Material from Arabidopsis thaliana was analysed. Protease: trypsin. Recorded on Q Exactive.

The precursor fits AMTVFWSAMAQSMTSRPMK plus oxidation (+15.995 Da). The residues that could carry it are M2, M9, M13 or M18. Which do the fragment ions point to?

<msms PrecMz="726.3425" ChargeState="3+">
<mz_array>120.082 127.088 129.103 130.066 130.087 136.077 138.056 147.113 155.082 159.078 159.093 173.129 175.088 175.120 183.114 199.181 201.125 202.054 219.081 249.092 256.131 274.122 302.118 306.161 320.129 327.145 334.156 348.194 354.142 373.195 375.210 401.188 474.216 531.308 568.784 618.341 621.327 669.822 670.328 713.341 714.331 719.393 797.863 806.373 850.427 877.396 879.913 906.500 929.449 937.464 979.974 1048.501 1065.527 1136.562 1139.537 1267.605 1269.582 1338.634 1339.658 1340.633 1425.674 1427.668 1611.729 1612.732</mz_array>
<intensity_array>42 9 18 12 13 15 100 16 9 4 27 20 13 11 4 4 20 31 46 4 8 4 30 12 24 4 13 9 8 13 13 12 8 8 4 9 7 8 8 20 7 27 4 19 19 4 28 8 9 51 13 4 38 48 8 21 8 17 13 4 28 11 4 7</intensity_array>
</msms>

The peptide is AM[Oxidation]TVFWSAMAQSMTSRPMK; the site is M2. Agreement with b(2) at 219.081, y(15)^2 at 879.913 and y(13) at 1425.674 is found for M2 but not for M9. The signal assigned to b(2) at 219.081, y(8) at 937.464 and y(10) at 1136.562 is compatible with M2 and not with M13. Placement on M2 fits b(2) at 219.081, y(8) at 937.464 and y(10) at 1136.562; placement on M18 does not.

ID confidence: 99%
Assigned peaks:
120.08  Imm-F
129.10  y(1)-H2O
130.09  y(1)-NH3
147.11  y(1)
155.08  b(2)-CH4SO
159.08  int SA
159.09  Imm-W
173.13  int TV-CO
183.11  int TV-H2O
201.13  int TV
219.08  b(2)
249.09  int M[Oxidation]T
256.13  b(3)-CH4SO
274.12  int WS
302.12  b(3)-H2O
306.16  int FW-CO
320.13  b(3)
334.16  int FW
348.19  int TVF
375.21  y(3)
401.19  b(4)-H2O
531.31  y(4)
568.78  y(10)^2
618.34  y(5)
669.82  y(12)^2
670.33  y(12)^2 13C
713.34  y(13)^2
719.39  y(6)
797.86  y(14)-NH3^2
806.37  y(14)^2
850.43  y(7)
879.91  y(15)^2
929.45  y(16)^2
937.46  y(8)
979.97  y(17)^2
1048.50  y(9)-NH3
1065.53  y(9)
1136.56  y(10)
1267.61  y(11)
1338.63  y(12)
1425.67  y(13)